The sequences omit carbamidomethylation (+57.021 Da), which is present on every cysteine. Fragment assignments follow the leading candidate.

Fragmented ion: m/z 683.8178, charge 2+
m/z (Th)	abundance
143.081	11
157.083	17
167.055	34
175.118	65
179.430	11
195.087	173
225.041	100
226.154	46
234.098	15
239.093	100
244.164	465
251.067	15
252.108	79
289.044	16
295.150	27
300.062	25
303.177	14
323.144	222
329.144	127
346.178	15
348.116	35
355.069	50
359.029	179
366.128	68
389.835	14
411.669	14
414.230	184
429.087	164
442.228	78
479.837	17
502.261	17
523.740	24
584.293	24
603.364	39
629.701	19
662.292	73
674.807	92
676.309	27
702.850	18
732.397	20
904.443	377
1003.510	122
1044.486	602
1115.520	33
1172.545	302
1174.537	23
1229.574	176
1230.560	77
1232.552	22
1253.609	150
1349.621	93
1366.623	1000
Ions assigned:
  175.118 y1+
  195.087 b2+
  234.098 b3-H2O+
  252.108 b3+
  295.150 a4+
  303.177 y3+
  323.144 b4+
  411.669 b8++
  674.807 parent-H2O++
  1044.486 y9+
  1115.520 y10+
  1172.545 y11+
  1229.574 y12+
  1366.623 parent+
Top hit: HGGAPCQNLEAGR [99%]
Molecular formula: C54H87N21O19S
Calculated monoisotopic mass: 1365.6208 Da
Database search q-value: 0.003
Measured neutral mass: 1365.621 Da
Residues the ladder does not order: P5-N8, L9-E10, A11-G12

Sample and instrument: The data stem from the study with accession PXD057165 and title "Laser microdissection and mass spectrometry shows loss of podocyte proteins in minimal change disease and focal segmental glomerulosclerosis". Sample: Homo sapiens. Sample details: material: kidney glomeruli (laser-microdissected, FFPE biopsy); clinical group: membranous nephropathy. The sample was digested using trypsin. The mass spectrometer used for acquisition was Q Exactive.